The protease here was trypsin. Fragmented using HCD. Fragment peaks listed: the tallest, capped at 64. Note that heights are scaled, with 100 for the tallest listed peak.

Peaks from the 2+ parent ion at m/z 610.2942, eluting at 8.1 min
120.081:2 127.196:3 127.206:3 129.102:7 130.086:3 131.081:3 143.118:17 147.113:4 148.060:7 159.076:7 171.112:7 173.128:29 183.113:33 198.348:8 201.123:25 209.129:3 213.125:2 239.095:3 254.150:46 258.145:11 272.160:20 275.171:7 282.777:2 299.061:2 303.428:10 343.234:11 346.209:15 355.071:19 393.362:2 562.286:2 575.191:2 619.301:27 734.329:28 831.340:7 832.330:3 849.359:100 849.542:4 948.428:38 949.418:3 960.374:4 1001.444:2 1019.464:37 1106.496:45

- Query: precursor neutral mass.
  Neutral mass = 2 × (m/z − 1.00728) = 1218.574 Da.

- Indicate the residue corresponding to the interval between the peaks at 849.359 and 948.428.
  The distance between the peaks is 99.069, which fits the residue mass of valine (V), 99.068.

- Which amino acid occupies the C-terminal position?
  K, lysine.

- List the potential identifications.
  ISAVDDGSEAQK, secure

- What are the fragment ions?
  y1-H2O 129.102, y1-NH3 130.086, internal SA-CO 131.081, internal AV-CO 143.118, y1 147.113, internal SA 159.076, internal AV 171.112, a2 173.128, b2-H2O 183.113, b2 201.123, b3-H2O 254.150, y2-NH3 258.145, b3 272.160, y2 275.171, y3 346.209, y5 562.286, y6 619.301, y7 734.329, y8-H2O 831.340, y8-NH3 832.330, y8 849.359, y9 948.428, y10-H2O 1001.444, y10 1019.464, y11 1106.496

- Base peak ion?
  Peak at m/z 849.359, assigned y8: the last 8 residues (DDGSEAQK), charge 1+.

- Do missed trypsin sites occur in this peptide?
  None were missed.

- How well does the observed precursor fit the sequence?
  theoretical_mz=610.2937; error=+0.8 ppm.